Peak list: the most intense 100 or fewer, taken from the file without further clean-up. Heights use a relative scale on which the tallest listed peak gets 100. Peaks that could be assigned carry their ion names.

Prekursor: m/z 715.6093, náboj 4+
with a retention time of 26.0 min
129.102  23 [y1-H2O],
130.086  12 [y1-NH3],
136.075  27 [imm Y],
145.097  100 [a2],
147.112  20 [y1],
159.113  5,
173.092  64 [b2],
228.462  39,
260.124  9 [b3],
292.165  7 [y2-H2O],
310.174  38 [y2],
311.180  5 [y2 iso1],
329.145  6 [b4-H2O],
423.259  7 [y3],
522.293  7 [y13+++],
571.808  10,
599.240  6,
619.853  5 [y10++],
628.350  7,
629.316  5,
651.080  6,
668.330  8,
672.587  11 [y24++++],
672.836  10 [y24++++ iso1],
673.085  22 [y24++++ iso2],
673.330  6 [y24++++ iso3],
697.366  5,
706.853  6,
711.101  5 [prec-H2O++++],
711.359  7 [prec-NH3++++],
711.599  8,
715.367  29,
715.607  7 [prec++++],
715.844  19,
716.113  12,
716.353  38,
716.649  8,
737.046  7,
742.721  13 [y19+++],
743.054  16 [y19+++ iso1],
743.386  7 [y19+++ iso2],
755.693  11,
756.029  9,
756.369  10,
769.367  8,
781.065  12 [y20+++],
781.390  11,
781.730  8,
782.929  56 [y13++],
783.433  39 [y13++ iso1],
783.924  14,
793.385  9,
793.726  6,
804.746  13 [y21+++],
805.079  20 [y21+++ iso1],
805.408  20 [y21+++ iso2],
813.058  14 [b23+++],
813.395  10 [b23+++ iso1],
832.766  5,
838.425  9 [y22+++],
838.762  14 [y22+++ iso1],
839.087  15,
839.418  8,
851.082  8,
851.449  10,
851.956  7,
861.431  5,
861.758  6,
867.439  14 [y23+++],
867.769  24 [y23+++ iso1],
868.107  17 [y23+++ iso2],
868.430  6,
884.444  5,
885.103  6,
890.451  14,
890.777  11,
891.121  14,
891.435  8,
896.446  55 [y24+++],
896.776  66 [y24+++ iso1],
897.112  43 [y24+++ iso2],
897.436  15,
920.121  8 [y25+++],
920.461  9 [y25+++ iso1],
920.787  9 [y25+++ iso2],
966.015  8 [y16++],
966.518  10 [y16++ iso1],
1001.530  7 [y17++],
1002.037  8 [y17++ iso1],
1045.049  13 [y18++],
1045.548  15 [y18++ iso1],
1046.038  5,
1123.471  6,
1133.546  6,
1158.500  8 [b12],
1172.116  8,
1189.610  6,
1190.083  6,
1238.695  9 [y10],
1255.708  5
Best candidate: TASSTADHSATQHPTQPHRPSQLIYK
P(correct): 99%
Other contenders: none close
Modifications: none | Theoretical neutral mass: 2858.4060 Da | Matched intensity: 66% | Backbone bonds with an ion: 16 of 25 | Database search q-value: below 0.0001 | From protein: Zinc finger protein 592 (ZNF592, Q92610) | Protein positions: 838-863 | Precursor neutral mass: 2858.408 Da | Order not fixed by the main ion series: T11-Q12, P14-Q16, P17-L23

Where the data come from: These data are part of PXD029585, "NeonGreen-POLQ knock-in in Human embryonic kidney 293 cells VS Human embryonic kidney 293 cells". This one is from Homo sapiens. Experimental condition: strain: HEK-293T; material: nuclear extract; extract: mNeonGreen-Trap immunoprecipitation. Enzyme used for proteolysis: trypsin. Mass spectrometer Orbitrap Exploris 480, fragmentation HCD.